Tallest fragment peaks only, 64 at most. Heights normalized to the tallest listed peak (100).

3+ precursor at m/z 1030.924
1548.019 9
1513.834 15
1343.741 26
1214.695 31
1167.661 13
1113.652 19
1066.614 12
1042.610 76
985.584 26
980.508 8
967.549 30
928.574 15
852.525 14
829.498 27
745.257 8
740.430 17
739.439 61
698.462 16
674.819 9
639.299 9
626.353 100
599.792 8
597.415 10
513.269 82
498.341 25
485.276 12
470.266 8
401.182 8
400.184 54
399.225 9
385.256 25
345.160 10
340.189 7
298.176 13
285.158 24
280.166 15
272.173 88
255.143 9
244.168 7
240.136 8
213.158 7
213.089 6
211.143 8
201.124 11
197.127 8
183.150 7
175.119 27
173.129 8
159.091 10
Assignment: (cam)-VQDLLLLDVTPLSLGLETAGGVMTVLIPR (prob. 75%)
Fragment assignments: y1 (175.12); y2 (272.17); y3 (385.26); y4 (498.34); y5 (597.42); y6 (698.46); y7 (829.50); y8 (928.57); y9 (985.58); y10 (1042.61); y11 (1113.65); y12 (1214.70); y13 (1343.74); y15 (1513.83); b2 (285.16); b3 (400.18); b4 (513.27); b5 (626.35); b6 (739.44); b7 (852.53); b8 (967.55); b9 (1066.61); b10 (1167.66); y2-NH3 (255.14); a4 (485.28); int(VT-CO) (173.13); int(PL-CO) (183.15); int(VT) (201.12); int(PL) (211.14); int(VL) (213.16); int(VTP-H2O) (280.17); int(VTP) (298.18); int(GGVM) (345.16); int(TPLS) (399.23); int(QDLL) (470.27)

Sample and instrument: Biological source: Arabidopsis thaliana. Proteolytic enzyme: trypsin.